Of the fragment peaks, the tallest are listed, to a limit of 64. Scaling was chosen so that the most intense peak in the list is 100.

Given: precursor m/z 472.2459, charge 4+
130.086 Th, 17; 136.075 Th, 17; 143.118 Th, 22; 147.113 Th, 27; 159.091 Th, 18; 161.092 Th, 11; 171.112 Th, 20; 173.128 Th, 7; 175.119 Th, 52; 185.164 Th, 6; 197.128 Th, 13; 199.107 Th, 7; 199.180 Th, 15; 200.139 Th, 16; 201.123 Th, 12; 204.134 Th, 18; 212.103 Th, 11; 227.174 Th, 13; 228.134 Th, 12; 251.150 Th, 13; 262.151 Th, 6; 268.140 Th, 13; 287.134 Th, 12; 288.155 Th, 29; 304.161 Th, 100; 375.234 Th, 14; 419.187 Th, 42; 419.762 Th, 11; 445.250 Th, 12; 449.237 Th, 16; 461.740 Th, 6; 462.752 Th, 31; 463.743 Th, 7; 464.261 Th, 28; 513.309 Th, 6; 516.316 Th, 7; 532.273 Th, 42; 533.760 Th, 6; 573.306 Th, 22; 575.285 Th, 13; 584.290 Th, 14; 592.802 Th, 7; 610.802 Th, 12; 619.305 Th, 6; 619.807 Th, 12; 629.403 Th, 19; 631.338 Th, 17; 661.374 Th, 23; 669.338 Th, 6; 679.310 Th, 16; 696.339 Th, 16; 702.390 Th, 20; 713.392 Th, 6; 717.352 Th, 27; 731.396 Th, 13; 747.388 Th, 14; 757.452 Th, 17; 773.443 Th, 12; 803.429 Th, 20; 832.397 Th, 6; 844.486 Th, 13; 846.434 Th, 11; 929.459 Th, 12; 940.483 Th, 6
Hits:
#1 QRPQADIHHTAVIDER, near certain, 99%
Mods: none; Formula: C79H128N28O26; Calculated mass: 1884.9555 Da; Share of listed intensity explained: 38%; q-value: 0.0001; Measured neutral mass: 1884.954 Da
Assigned peaks: 175.12 is y(1), 268.14 is b(2)-NH3, 287.13 is y(2)-NH3, 304.16 is y(2), 419.19 is y(3), 461.74 is y(8)-H2O(2+), 532.27 is y(4), 533.76 is b(9)-NH3(2+), 584.29 is b(10)-NH3(2+), 592.80 is b(10)(2+), 619.31 is b(11)-H2O(2+), 619.81 is b(11)-NH3(2+), 631.34 is y(5), 669.34 is b(12)-NH3(2+), 679.31 is b(6)-NH3, 696.34 is b(6), 803.43 is y(7), 929.46 is b(8)-NH3, 940.48 is y(8)

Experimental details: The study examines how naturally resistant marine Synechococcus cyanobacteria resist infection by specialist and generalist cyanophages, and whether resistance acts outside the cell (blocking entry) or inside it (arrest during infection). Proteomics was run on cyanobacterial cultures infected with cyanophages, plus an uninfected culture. Recorded for this sample: organism: Synechococcus; treatment: cyanophage infection. The enzyme used for digestion was trypsin. The peptide ions were fragmented by HCD; the mass spectrometer was Q Exactive.